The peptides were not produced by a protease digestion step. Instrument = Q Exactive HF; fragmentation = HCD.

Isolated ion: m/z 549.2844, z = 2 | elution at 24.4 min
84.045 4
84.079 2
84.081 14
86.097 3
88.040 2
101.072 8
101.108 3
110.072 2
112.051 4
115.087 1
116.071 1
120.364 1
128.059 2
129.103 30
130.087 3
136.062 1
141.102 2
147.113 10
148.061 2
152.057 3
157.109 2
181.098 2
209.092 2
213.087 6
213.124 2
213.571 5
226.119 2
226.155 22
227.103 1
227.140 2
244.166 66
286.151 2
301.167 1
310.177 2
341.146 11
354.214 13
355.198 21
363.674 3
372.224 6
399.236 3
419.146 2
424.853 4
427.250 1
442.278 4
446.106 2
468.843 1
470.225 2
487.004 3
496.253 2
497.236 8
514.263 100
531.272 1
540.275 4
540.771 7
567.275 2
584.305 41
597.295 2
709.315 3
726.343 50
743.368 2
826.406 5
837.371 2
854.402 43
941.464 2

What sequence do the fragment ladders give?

Given a precursor m/z of 549.2844 and a charge of 2+, the neutral mass equals 1096.554 Da.

y-ion series, C-terminus onward, starting at 19.018 (water plus a proton):
y1 147.113: +128.095 = K
y2 244.166: +97.053 = P
y3 372.224: +128.058 = Q
y5 584.305: +212.081 = a gap (could be D + P, in either order)
y? 941.464: +357.159 = a gap, not read here
The gap from the last y ion to the whole peptide (MH+) is 156.10, which corresponds to R

b series, read from the N-terminus, starting from a proton (1.007):
b2 286.151: +285.144 = a gap (could be E + R, or V + W, in either order)
b3 399.236: +113.085 = L/I
b4 514.263: +115.027 = D
b6 726.343: +212.080 = a gap (could be D + P, in either order)
b7 854.402: +128.059 = Q
Between the last b ion and the whole peptide (MH+ - H2O): 225.15 = a gap (could be K + P, in either order)

Between the cleavages of b 286.151 and y 941.464, by the precursor mass: 129.05 = E

Putting the steps together: RELD[212.080 Da]QPK. This is not a full sequence. Leu and Ile weigh the same, so both are written L.

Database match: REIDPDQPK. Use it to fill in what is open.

Gap 212.080 -> PD (212.080)
Whole peptide: calculated 1096.551 Da, measured 1096.554.

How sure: 99%
Assignments:
E-H2O immonium 84.045
K-NH3 immonium 84.081
L/I immonium 86.097
D immonium 88.040
Q immonium 101.072
K immonium 101.108
y1-H2O 129.103
y1-NH3 130.087
y1 147.113
int DP 213.087
int QP 226.119
y2-H2O 226.155
y2-NH3 227.140
y2 244.166
b2 286.151
int PDQ 341.146
y3-H2O 354.214
y3-NH3 355.198
b6^2 363.674
y3 372.224
b3 399.236
y4-NH3 470.225
b4-H2O 496.253
b4-NH3 497.236
b4 514.263
prec-H2O^2 540.275
prec-NH3^2 540.771
y5-NH3 567.275
y5 584.305
b6-NH3 709.315
b6 726.343
a7 826.406
b7-NH3 837.371
b7 854.402
y8 941.464